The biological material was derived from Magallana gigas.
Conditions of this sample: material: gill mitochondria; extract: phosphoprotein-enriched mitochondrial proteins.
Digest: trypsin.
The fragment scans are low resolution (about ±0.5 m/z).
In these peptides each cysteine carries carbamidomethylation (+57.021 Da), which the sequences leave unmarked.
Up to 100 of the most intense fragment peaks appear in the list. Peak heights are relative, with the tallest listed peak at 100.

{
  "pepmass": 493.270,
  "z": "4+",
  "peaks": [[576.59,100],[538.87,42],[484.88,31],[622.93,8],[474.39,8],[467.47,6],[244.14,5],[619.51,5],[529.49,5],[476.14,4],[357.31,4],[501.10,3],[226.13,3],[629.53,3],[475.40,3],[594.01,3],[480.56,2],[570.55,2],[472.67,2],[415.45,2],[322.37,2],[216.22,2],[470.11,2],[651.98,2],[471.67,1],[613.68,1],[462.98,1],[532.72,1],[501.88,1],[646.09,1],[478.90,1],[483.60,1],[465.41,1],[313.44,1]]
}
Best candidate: NELIDKAEDIADQVLRK
ID confidence: near certain, 99%
Theoretical neutral mass: 1969.0480 Da | Explained intensity: 63% | Backbone bonds with an ion: 6 of 16 | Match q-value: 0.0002 | Neutral mass: 1969.051 Da
Matched peaks: {"b2-H2O": 226.13, "b2": 244.14, "y7++": 415.45, "y9++": 529.49, "y14+++": 538.87, "y15+++": 576.59, "y10++": 594.01, "y11++": 629.53}